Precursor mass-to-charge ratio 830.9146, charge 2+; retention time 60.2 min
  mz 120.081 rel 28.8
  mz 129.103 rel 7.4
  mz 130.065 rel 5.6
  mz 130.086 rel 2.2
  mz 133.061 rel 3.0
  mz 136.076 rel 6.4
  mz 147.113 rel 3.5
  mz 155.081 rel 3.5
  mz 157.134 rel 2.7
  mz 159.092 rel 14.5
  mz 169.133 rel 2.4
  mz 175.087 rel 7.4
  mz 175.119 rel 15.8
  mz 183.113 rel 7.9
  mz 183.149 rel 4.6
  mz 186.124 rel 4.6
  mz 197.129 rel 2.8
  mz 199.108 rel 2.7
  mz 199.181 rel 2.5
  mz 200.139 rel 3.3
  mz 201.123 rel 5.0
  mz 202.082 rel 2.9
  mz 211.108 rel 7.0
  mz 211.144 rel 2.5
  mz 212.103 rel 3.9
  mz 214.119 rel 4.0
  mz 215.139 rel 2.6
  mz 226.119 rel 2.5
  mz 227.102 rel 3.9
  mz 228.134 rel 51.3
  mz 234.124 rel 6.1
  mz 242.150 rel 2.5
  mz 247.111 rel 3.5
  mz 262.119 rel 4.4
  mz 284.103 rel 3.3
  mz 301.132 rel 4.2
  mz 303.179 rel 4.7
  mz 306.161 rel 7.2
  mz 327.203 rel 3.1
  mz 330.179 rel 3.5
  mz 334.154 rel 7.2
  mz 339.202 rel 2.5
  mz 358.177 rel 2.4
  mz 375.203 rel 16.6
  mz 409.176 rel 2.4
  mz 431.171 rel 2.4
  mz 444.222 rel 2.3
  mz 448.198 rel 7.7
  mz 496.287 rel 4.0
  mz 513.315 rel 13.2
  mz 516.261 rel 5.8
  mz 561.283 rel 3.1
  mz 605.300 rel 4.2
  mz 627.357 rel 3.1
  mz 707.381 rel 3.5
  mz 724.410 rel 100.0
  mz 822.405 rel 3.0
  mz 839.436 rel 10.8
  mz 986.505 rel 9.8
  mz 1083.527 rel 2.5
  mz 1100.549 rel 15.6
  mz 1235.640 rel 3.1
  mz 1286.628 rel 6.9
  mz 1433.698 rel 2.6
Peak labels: 120.081 [imm(F)] | 159.092 [imm(W)] | 175.119 [y1] | 183.149 [int PL-CO] | 200.139 [a2] | 211.108 [b2-NH3] | 211.144 [int PL] | 212.103 [int PN] | 228.134 [b2] | 234.124 [int NF-CO] | 242.150 [int LQ] | 262.119 [int NF] | 301.132 [int WN] | 303.179 [y2] | 306.161 [int FW-CO] | 334.154 [int FW] | 339.202 [int PLQ] | 358.177 [b3-NH3] | 375.203 [b3] | 448.198 [int NFW] | 496.287 [y4-NH3] | 513.315 [y4] | 561.283 [b4] | 627.357 [y5] | 707.381 [y6-NH3] | 724.410 [y6] | 839.436 [y7] | 986.505 [y8] | 1083.527 [y9-NH3] | 1100.549 [y9] | 1286.628 [y10] | 1433.698 [y11]
Leading candidate: LNFWNFDPNPLQR
Probability: 0.99
Elemental formula: C78H109N21O20
Calculated mass: 1659.8158 Da
Backbone bonds with an ion: 10 of 12
Organism: Mus musculus
Observed mass: 1659.815 Da
Order not fixed by the main ion series: L1-N2, P10-L11

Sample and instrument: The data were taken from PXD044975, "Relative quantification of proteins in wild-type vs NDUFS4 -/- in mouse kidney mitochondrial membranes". Sample organism: Mus musculus. The study examines how loss of complex I subunit NDUFS4, in a mouse model of Leigh syndrome, affects complex I structure, assembly and function. This dataset gives label-free relative quantification of proteins in kidney mitochondrial membranes from wild-type and ndufs4 knockout littermates, with repeated injections of one sample per genotype. Experimental condition: material: kidney mitochondrial membranes; genotype: wild type; health: healthy; time: age 4-5 weeks. The proteins were cleaved with trypsin. Instrument: Q Exactive HF (fragmentation by HCD).